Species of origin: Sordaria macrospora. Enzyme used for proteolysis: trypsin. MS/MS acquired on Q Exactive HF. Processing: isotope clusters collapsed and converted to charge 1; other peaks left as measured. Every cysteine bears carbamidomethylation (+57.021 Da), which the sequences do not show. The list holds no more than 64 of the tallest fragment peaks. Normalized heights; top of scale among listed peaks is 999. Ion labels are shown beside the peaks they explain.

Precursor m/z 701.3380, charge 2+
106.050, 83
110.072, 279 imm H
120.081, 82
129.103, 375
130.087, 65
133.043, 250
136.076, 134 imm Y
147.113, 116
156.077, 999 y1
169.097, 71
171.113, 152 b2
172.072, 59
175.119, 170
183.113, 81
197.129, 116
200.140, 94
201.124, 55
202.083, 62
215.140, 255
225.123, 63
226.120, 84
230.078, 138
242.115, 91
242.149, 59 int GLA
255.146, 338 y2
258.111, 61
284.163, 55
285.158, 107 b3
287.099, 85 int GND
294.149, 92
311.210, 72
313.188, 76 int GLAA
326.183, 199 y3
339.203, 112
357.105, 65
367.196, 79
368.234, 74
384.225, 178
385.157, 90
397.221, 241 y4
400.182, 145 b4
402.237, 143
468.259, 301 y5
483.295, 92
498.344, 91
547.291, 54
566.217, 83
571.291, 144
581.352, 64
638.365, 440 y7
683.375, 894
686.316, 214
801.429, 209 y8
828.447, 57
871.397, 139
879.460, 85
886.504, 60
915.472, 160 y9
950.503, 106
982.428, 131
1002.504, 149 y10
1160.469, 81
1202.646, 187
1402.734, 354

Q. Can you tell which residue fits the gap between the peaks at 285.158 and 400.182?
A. The gap is 115.024, which matches aspartate (D), residue mass 115.027.

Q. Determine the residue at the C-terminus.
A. H = histidine.

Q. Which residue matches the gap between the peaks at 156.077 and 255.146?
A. The gap amounts to 99.069; the matching residue is valine (V) at residue mass 99.068.

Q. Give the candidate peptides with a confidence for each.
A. {"LGNDSNYGLAAAVH": 0.99}

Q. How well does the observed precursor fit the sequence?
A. The m/z should be 701.3415 in theory, so the error is -5.0 ppm.